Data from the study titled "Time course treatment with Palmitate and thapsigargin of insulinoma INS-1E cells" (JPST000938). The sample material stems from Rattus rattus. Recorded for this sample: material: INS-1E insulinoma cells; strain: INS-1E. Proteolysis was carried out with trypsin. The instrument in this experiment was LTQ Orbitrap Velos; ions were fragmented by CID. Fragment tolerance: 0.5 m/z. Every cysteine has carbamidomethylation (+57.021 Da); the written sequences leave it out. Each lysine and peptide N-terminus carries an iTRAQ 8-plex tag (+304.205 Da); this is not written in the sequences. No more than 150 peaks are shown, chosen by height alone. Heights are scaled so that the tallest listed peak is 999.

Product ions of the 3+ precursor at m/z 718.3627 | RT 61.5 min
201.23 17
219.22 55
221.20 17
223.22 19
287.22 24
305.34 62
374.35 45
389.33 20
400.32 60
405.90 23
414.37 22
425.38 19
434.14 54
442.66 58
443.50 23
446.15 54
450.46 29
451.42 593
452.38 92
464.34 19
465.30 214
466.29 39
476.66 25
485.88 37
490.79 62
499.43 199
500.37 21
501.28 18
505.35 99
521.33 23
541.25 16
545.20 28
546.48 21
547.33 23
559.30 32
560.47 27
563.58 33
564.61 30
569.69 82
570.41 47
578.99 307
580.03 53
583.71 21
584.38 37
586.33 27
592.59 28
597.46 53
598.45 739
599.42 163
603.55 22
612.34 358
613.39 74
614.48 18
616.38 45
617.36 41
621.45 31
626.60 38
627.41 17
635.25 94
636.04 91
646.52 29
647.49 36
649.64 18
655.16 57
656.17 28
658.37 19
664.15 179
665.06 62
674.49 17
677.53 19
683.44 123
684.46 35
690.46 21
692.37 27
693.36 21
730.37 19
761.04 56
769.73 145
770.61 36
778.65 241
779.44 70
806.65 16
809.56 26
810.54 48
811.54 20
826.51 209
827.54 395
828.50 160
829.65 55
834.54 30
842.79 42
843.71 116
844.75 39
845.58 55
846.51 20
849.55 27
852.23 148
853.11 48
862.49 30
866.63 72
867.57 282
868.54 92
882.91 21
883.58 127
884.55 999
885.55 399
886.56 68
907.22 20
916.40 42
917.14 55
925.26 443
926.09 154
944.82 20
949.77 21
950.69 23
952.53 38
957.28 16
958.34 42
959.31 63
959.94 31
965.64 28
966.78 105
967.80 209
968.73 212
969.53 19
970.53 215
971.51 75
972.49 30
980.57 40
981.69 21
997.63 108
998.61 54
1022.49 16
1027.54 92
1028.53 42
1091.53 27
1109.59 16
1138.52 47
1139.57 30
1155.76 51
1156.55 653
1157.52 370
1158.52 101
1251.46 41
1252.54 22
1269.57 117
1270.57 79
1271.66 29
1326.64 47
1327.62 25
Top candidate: CFVDGSGEIGNDFK
ID confidence: 99%
Modified residues: only the fixed ones
Formula: C80[13C]14H145N23[15N]2O30S
Monoisotopic mass: 2152.0720 Da
Share of listed intensity explained: 63%
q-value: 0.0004
Protein: Coxsackievirus and adenovirus receptor homolog (Cxadr, Q9R066)
Protein positions: 146-159
Neutral mass: 2152.066 Da
Order not shown by the fragments: V3-D4, N11-D12
Marked peaks:
m/z 451.42: y(1)
m/z 452.38: y(1) 13C
m/z 465.30: b(1)
m/z 466.29: b(1) 13C
m/z 499.43: y(6) 2+
m/z 505.35: b(7)-H2O 2+
m/z 578.99: b(8) 2+
m/z 584.38: a(2)
m/z 598.45: y(2)
m/z 599.42: y(2) 13C
m/z 612.34: b(2)
m/z 613.39: b(2) 13C
m/z 635.25: b(9) 2+
m/z 664.15: b(10) 2+
m/z 683.44: a(3)
m/z 778.65: b(12) 2+
m/z 810.54: y(4)-NH3
m/z 811.54: y(4)-NH3 13C
m/z 826.51: b(4)
m/z 827.54: y(4)
m/z 828.50: y(4) 13C
m/z 852.23: b(13) 2+
m/z 867.57: y(5)-NH3
m/z 868.54: y(5)-NH3 13C
m/z 883.58: b(5)
m/z 884.55: y(5)
m/z 885.55: y(5) 13C
m/z 952.53: b(6)-H2O
m/z 970.53: b(6)
m/z 971.51: b(6) 13C
m/z 980.57: y(6)-NH3
m/z 981.69: y(6)-NH3 13C
m/z 997.63: y(6)
m/z 998.61: y(6) 13C
m/z 1027.54: b(7)
m/z 1028.53: b(7) 13C
m/z 1156.55: b(8)
m/z 1157.52: b(8) 13C
m/z 1269.57: b(9)
m/z 1270.57: b(9) 13C
m/z 1326.64: b(10)
m/z 1327.62: b(10) 13C